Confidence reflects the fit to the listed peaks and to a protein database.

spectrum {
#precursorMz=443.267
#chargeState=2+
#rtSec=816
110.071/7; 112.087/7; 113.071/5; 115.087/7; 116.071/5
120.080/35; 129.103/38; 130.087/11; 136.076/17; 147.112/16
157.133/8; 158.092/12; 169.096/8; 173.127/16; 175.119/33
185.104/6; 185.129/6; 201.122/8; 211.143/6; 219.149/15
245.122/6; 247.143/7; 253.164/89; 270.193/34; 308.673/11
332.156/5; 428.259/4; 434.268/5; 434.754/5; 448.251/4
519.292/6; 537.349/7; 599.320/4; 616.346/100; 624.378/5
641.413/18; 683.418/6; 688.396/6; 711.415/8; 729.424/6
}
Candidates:
#1 LRPAVSSR [99%]
Modifications: none | Calculated monoisotopic mass: 884.5192 Da | Intensity explained: 59% | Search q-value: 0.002 | From protein: 23.6 kDa heat shock protein, mitochondrial (HSP23.6, Q96331) | Order taken from the database: L1-R2
Fragment matches: 112.087 [Imm-R-NH3], 158.092 [y1-NH3], 169.096 [int(PA)], 175.119 [y1], 245.122 [y2-NH3], 253.164 [b2-NH3], 270.193 [b2], 308.673 [y6 2+], 332.156 [y3-NH3], 434.268 [parent-H2O 2+], 434.754 [parent-NH3 2+], 448.251 [y4], 519.292 [y5], 537.349 [b5], 599.320 [y6-NH3], 616.346 [y6], 624.378 [b6], 683.418 [a7], 711.415 [b7]

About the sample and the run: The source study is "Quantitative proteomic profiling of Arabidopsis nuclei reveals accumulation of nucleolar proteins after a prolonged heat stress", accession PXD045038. In terms of species, the sample is from Arabidopsis thaliana. Experimental condition: strain: Col-0; material: seedling nuclei; time: 15-day-old seedlings; medium: MS medium with 1% sucrose; extract: nuclear protein extract. Enzyme: trypsin. Acquisition instrument: Q Exactive Plus.